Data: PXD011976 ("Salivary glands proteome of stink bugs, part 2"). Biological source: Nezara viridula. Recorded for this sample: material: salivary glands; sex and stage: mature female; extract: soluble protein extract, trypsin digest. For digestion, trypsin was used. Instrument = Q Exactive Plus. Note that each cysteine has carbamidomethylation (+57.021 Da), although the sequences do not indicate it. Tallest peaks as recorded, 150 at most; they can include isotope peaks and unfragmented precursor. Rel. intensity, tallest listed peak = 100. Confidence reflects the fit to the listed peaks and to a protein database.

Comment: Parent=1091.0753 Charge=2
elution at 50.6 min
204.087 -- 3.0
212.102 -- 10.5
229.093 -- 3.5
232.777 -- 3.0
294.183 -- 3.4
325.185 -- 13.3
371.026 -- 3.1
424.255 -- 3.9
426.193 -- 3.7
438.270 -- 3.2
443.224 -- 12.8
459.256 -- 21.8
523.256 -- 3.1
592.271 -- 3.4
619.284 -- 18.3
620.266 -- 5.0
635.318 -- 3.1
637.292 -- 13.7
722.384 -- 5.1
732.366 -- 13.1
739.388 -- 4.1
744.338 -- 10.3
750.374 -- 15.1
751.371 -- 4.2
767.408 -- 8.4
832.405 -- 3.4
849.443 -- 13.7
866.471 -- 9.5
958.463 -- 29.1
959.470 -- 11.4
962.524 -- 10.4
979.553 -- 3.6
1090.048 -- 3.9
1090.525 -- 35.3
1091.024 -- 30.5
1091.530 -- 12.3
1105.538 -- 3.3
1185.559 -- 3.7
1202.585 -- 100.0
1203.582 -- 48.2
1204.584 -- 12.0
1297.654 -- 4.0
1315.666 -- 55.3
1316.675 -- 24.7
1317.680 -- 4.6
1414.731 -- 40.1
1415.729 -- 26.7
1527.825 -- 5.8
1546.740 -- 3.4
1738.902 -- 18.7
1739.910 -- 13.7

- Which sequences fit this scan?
  LTNNPNIVLPFPELCPTNK (99%)

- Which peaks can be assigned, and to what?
  int. NP	212.102
int. NN	229.093
int. PNI	325.185
int. PNIV	424.255
b4-NH3	426.193
b4	443.224
y4	459.256
b5-NH3	523.256
y5	619.284
b6-NH3	637.292
y6	732.366
int. PFPELC	744.338
b7-NH3	750.374
b7-NH3 13C	751.371
b7	767.408
b8-NH3	849.443
b8	866.471
y8	958.463
y8 13C	959.470
b9-NH3	962.524
b9	979.553
y9	1105.538
y10-NH3	1185.559
y10	1202.585
y10 13C	1203.582
y10 13C2	1204.584
y11-H2O	1297.654
y11	1315.666
y11 13C	1316.675
y11 13C2	1317.680
y12	1414.731
y12 13C	1415.729
y13	1527.825
y15	1738.902
y15 13C	1739.910